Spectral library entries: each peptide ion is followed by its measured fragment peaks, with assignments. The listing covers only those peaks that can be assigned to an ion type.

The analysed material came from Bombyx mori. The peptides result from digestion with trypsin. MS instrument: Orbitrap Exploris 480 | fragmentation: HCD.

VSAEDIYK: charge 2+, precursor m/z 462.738
102.0554 10 E immonium
129.1026 62 y1-H2O
130.0867 36 y1-NH3
136.0759 42 Y immonium
147.1131 65 y1
159.1129 52 a2
169.0978 13 b2-H2O
187.1103 26 b2
292.1669 7 y2-H2O
310.1769 67 y2
316.1141 28 internal AED
403.1467 48 internal SAED
423.2628 20 y3
429.1996 8 internal AEDI
538.2898 17 y4
667.3310 16 y5
738.3683 44 y6
825.4003 100 y7
Reliability: very high

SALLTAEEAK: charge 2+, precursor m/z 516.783
129.1025 69 y1-H2O
130.0865 28 y1-NH3
131.0816 65 a2
145.0975 18 internal TA-CO
147.1132 49 y1
159.0768 62 b2
173.0925 29 internal TA
199.1808 29 internal LL-CO
200.1405 7 y2-H2O
201.0877 8 internal AE
201.1235 25 y2-NH3
215.1394 15 internal LT
218.1502 32 y2
227.1738 11 internal LL
244.1655 9 a3
272.1612 51 b3
302.1373 10 internal TAE
329.1827 12 y3-H2O
330.1292 13 internal AEE
347.1947 14 y3
428.7423 6 y8-H2O 2+
431.1787 10 internal TAEE
476.2353 14 y4
547.2722 28 y5
648.3215 100 y6
743.3976 14 y7-H2O
761.4061 71 y7
874.4924 25 y8
Reliability: very high

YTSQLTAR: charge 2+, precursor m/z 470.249
101.0712 7 Q immonium
112.0873 5 R-NH3 immonium
136.0760 100 Y immonium
158.0927 8 y1-NH3
175.1195 38 y1
229.1317 4 y2-NH3
237.1239 30 a2
247.1089 8 b2-H2O
265.1192 10 b2
347.2073 10 y3
460.2894 19 y4
571.3248 6 y5-NH3
588.3488 11 y5
658.3600 4 y6-NH3
675.3806 67 y6
776.4289 27 y7
Reliability: very high

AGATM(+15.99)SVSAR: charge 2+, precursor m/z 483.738
101.0713 14 a2
129.0662 39 b2
145.0977 7 internal AT-CO
155.0816 19 internal AT-H2O
158.0928 29 y1-NH3
173.0924 14 internal AT
175.1196 35 y1
200.1035 21 b3
212.1035 8 internal GAT-H2O
230.1146 8 internal GAT
246.1565 8 y2
249.0917 10 internal TM(+15.99)
283.1415 9 b4-H2O
301.1547 8 b4
301.6667 6 y6-CH4SO 2+
333.1892 34 y3
333.6671 11 y6 2+
352.1932 7 y7-CH4SO 2+
375.1852 17 y7-H2O 2+
384.1901 22 y7 2+
410.7038 14 y8-H2O 2+
432.2589 24 y4
439.2150 19 y9-H2O 2+
474.7288 7 parent-H2O 2+
501.2815 11 y5-H2O
519.2905 100 y5
602.3270 40 y6-CH4SO
666.3255 42 y6
703.3751 27 y7-CH4SO
767.3726 22 y7
774.4097 7 y8-CH4SO
831.4333 6 y9-CH4SO
Reliability: very high